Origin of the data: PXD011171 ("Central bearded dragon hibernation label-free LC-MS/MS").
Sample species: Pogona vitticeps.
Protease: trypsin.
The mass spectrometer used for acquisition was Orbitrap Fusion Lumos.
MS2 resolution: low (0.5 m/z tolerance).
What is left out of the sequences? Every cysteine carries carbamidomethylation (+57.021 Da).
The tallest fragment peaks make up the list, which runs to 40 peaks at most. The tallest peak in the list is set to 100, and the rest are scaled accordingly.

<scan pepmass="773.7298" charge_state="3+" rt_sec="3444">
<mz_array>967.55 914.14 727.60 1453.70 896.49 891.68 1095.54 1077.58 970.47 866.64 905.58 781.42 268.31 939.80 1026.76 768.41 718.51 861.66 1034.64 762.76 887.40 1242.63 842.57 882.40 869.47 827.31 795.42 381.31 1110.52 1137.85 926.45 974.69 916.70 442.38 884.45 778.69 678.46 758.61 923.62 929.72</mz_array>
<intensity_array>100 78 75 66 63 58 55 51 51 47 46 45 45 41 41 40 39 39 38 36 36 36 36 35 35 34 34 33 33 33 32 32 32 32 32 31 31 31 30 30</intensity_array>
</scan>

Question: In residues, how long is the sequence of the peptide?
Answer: The peptide is 22 residues long.

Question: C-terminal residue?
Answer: R (arginine).

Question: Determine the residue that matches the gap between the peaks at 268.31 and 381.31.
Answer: Gap 113.00: leucine or isoleucine (L/I), residue mass 113.08.

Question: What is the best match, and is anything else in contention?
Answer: PGLLLGDEAPNFQADTTHGPIR, very strong, 99%

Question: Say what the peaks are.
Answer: 967.55 -> y9, 727.60 -> y13^2+, 1453.70 -> y13, 896.49 -> y8, 1095.54 -> y10, 1077.58 -> b11, 970.47 -> y18^2+, 781.42 -> y7, 268.31 -> b3, 939.80 -> b18^2+, 1026.76 -> y19^2+, 762.76 -> y14^2+, 1242.63 -> y11, 827.31 -> y15^2+, 795.42 -> b8, 381.31 -> b4, 442.38 -> y4